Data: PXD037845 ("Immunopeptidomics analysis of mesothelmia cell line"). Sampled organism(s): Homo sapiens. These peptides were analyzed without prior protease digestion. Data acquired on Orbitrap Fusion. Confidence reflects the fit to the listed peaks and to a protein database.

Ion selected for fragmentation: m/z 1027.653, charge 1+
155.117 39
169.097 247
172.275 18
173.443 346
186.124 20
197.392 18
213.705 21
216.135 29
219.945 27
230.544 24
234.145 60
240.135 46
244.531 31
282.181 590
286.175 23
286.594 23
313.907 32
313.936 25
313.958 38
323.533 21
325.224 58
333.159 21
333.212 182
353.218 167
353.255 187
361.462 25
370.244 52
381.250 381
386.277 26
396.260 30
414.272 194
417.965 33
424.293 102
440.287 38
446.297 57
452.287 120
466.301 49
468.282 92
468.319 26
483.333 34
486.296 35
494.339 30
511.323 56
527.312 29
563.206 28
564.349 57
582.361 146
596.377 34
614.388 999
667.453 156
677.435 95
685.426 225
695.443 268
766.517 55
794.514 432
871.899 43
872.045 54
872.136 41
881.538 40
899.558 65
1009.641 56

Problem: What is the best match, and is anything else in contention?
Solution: KTIAPALVSK
Confidence in the match: 99%

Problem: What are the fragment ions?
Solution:
234.145: y2
333.212: y3
446.297: y4
614.388: y6
685.426: y7
899.558: y9
414.272: b4
511.323: b5
582.361: b6
695.443: b7
794.514: b8
881.538: b9
216.135: y2-H2O
596.377: y6-H2O
564.349: b6-H2O
677.435: b7-H2O
386.277: a4
483.333: a5
667.453: a7
766.517: a8
1009.641: precursor-H2O
169.097: AP internal
240.135: APA internal
282.181: IAP internal
286.175: TIA internal
353.218: IAPA internal
381.250: PALV internal
468.282: PALVS internal

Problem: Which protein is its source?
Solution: Alpha-enolase (ENO1, P06733), residues 71 to 80.

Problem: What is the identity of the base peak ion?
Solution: The peak at m/z 614.388 is y6: the last 6 residues (PALVSK), charge 1+.

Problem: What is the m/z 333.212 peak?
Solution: The peak at m/z 333.212 is the ion y3, which here means the last 3 residues (VSK), charge 1+.